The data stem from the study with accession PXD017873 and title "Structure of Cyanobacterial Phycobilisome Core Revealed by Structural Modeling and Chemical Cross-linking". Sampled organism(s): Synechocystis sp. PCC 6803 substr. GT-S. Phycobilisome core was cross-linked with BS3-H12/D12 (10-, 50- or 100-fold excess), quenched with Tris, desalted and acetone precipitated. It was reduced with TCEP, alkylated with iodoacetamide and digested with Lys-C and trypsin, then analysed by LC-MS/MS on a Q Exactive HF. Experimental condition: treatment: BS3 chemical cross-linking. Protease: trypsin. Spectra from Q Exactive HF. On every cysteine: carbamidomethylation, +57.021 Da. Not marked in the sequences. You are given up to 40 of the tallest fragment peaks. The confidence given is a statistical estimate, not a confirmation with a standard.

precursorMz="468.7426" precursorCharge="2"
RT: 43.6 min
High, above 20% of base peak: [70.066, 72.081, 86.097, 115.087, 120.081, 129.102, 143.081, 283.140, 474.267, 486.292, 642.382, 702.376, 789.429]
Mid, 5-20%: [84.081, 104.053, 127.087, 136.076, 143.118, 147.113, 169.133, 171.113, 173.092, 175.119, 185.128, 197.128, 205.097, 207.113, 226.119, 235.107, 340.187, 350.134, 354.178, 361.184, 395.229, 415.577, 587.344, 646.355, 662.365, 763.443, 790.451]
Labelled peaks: 120.081 F immonium; 86.097 L/I immonium; 474.267 y4; 702.376 y6; 175.119 y1; 207.113 a2; 587.344 y5; 361.184 y3; 350.134 b3; 235.107 b2
Peptide matches:
1. FSDILADR (confidence 0.99)
PTMs: none
Mass error: -0.6 ppm
Explained intensity: 37%
Bonds covered: 5 of 7
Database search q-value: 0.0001
Neutral mass: 935.471 Da